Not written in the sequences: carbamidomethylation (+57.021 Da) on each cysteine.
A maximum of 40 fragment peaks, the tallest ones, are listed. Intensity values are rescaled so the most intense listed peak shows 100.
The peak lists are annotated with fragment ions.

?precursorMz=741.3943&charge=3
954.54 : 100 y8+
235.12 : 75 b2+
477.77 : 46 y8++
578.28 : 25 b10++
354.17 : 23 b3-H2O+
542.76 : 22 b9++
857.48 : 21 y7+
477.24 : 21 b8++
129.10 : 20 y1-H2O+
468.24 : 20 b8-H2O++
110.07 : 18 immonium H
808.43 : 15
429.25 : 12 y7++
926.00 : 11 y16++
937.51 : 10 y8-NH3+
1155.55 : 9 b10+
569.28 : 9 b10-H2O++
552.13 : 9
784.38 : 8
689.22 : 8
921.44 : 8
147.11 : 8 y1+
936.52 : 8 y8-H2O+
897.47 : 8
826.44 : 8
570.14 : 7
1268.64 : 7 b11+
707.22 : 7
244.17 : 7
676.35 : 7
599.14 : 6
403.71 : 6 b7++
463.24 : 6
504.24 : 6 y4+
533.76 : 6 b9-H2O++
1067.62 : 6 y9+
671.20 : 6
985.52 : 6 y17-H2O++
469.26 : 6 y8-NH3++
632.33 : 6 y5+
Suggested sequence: HPHPHLSFMAIPPKKNQDK [very strong]
Calculated mass: 2221.1579 Da | Bonds covered: 11 of 18 | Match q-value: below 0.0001 | Organism: Bos taurus | Observed mass: 2221.161 Da

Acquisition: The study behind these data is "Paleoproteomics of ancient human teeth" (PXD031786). organism=Homo sapiens. The sample: material: ancient tooth. Enzyme used for proteolysis: trypsin. Instrument = Orbitrap Exploris 480.